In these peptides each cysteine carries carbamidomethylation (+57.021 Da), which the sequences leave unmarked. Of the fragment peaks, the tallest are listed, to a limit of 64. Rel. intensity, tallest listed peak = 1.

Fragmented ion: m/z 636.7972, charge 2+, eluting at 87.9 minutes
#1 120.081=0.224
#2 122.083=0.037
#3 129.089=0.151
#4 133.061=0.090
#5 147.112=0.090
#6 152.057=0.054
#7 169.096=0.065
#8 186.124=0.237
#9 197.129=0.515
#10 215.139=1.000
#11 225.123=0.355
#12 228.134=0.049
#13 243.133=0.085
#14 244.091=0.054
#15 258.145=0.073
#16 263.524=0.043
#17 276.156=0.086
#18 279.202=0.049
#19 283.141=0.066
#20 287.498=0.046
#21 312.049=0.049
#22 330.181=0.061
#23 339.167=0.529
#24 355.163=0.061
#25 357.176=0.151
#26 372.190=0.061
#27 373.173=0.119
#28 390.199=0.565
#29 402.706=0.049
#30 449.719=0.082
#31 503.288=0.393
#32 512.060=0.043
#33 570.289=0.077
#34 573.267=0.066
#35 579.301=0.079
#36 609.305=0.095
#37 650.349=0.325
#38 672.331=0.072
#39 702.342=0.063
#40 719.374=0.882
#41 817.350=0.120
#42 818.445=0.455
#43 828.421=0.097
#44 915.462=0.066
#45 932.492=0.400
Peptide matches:
#1 ELNVS[Phospho]FINEK, very high, 99%
Calculated mass: 1271.5799 Da | Matched intensity: 73% | Cleavages seen: 8 of 9 | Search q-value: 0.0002 | Observed mass: 1271.580 Da | Order taken from the database: E1-L2
Assignments: [(120.081, "Imm-F"), (147.112, "y1"), (215.139, "a2"), (225.123, "b2-H2O"), (228.134, "int(LN)"), (243.133, "b2"), (244.091, "int(NE)"), (258.145, "y2-H2O"), (276.156, "y2"), (339.167, "b3-H2O"), (357.176, "b3"), (372.190, "y3-H2O"), (373.173, "y3-NH3"), (390.199, "y3"), (503.288, "y4"), (650.349, "y5"), (672.331, "b6-H3PO4"), (719.374, "y6-H3PO4"), (817.350, "y6"), (818.445, "y7-H3PO4"), (932.492, "y8-H3PO4")]

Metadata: This sample is of Homo sapiens origin. Sample conditions: strain: Nalm-6; material: leukaemia cells isolated from co-culture; health: acute lymphoblastic leukaemia; medium: RPMI 1640 with 10% FBS; extract: phosphopeptides (TiO2 enrichment). Proteins were cut into peptides with trypsin. These spectra were measured on Q Exactive.